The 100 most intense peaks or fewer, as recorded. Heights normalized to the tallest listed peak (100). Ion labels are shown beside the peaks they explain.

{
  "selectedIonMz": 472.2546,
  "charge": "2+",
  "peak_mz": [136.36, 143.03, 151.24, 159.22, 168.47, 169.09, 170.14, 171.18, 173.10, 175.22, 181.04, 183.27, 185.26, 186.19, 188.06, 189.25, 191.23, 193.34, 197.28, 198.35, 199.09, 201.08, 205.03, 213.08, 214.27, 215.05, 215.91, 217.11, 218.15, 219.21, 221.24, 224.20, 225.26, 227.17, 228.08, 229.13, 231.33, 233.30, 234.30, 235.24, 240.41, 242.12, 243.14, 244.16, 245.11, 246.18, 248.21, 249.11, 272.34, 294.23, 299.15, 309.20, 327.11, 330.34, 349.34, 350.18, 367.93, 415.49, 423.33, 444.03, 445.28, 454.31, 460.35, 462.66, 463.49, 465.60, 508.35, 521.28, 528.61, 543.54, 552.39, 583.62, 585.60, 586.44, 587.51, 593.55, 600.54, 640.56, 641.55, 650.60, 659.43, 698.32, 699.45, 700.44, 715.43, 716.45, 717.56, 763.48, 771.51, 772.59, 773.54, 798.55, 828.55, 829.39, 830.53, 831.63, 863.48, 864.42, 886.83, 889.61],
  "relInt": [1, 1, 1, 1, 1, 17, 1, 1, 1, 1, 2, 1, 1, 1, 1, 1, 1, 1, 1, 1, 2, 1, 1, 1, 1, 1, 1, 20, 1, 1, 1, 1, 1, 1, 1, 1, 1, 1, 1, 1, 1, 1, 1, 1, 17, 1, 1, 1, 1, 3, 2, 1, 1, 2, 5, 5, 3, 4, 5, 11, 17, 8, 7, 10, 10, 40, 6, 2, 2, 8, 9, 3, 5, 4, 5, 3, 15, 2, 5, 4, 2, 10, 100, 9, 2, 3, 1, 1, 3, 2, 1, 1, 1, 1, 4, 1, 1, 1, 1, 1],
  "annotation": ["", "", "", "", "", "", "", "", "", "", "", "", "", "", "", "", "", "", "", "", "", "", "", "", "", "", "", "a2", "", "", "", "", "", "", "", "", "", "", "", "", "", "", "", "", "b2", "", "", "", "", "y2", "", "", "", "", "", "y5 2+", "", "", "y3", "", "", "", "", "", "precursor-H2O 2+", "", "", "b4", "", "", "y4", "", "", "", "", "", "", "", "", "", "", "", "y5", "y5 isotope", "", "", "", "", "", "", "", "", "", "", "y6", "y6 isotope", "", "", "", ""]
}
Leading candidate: LMFEELR[Label:13C(6)]
Assignment confidence: 0.99
Not ruled out: -
Modifications: a heavy SILAC label on R7
Formula: C36[13C]6H68N10O12S
Theoretical neutral mass: 942.4940 Da
Error: +0.7 ppm
Matched intensity: 43%
Protein: RNA-splicing ligase RtcB homolog (RTCB, Q9Y3I0)
Residues: 45-51

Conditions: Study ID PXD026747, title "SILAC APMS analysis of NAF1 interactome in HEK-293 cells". Sample source (organism): Homo sapiens. Recorded for this sample: strain: Flp-In T-REx 293; material: cells; time: 3 h induction. Peptides were produced with trypsin as the protease. The spectra were recorded on LTQ Orbitrap Elite. Fragment m/z values are accurate only to about 0.5.